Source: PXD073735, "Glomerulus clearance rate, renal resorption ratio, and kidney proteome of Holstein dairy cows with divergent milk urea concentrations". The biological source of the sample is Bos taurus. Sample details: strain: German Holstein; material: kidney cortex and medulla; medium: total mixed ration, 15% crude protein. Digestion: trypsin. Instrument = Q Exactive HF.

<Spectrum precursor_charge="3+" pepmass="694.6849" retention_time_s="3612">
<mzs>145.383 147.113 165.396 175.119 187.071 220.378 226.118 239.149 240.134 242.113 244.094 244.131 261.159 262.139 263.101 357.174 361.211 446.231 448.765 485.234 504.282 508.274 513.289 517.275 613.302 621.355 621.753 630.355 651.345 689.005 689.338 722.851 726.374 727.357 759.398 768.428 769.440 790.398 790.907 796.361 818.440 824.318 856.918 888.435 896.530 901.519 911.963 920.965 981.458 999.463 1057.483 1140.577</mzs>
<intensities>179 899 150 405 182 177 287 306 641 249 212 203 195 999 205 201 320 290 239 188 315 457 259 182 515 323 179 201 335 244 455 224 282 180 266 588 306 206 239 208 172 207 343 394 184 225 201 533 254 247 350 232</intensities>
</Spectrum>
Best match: (ac)-AQKDQLSEDEKFLFVDK
Match confidence: near certain
Other candidates: none
Modified residues: acetylation on the N-terminus
Precursor error: +0.6 ppm
Intensity explained: 60%
Protein match: Myosin-11 (MYH11, A0A3Q1LWN6)
Observed mass: 2081.033 Da
Order taken from the database: A1-Q2, S7-E8
Explained peaks: 147.113 = y1, 262.139 = y2, 361.211 = y3, 508.274 = y4, 621.355 = y5, 768.428 = y6, 896.530 = y7, 448.765 = y7 2+, 513.289 = y8 2+, 1140.577 = y9, 856.918 = y14 2+, 920.965 = y15 2+, 242.113 = b2, 485.234 = b4, 613.302 = b5, 726.374 = b6, 1057.483 = b9, 244.131 = y2-H2O, 504.282 = y8-H2O 2+, 790.398 = y13-H2O 2+, 790.907 = y13-NH3 2+, 911.963 = y15-H2O 2+, 689.005 = precursor-NH3 3+, 244.094 = int(DQ), 261.159 = int(FL), 357.174 = int(DQL), 689.338 = precursor-NH3 3+ 13C